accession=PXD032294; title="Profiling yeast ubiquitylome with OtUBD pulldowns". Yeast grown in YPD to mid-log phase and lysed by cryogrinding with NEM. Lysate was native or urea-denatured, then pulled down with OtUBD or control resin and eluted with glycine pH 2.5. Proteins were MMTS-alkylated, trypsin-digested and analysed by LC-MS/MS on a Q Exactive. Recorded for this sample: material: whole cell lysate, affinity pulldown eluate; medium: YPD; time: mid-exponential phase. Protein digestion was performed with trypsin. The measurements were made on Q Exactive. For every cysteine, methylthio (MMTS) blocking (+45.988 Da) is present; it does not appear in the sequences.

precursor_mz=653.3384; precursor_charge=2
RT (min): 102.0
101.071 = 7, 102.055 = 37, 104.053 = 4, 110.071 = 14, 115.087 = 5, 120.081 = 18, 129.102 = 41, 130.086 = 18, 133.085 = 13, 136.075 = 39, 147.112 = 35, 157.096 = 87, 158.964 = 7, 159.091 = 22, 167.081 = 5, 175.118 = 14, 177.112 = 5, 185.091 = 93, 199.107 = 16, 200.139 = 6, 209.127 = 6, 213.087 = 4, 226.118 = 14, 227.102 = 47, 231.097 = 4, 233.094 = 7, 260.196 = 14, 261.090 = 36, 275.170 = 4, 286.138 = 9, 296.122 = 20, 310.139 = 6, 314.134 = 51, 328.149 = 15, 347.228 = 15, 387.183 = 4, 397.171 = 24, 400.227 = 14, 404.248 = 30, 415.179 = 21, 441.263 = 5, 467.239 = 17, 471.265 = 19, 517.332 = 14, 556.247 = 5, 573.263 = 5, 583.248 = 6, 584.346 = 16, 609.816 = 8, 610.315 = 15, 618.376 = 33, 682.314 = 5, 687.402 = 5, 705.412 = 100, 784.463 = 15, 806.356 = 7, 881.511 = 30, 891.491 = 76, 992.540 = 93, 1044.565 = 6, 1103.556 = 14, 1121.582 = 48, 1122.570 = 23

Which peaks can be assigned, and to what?
102.055 [E immonium], 129.102 [y1-H2O], 130.086 [y1-NH3], 147.112 [y1], 157.096 [a2], 159.091 [W immonium], 167.081 [b2-H2O], 185.091 [b2], 199.107 [int(PE-CO)], 213.087 [int(ET-H2O)], 227.102 [int(PE)], 231.097 [int(ET)], 260.196 [y2], 286.138 [a3], 296.122 [b3-H2O], 310.139 [int(PET-H2O)], 314.134 [b3], 328.149 [int(PET)], 347.228 [y3], 397.171 [b4-H2O], 404.248 [y4], 415.179 [b4], 517.332 [y5], 583.248 [b5-H2O], 609.816 [y11++], 618.376 [y6], 687.402 [y7-H2O], 705.412 [y7], 891.491 [y8], 992.540 [y9], 1121.582 [y10]

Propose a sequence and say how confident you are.
SPETWSTLGSIK
Match confidence: very high

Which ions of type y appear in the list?
y1, y2, y3, y4, y5, y6, y7, y8, y9, y10 and y11.

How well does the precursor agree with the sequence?
A theoretical m/z of 653.3379 puts the error at +0.8 ppm.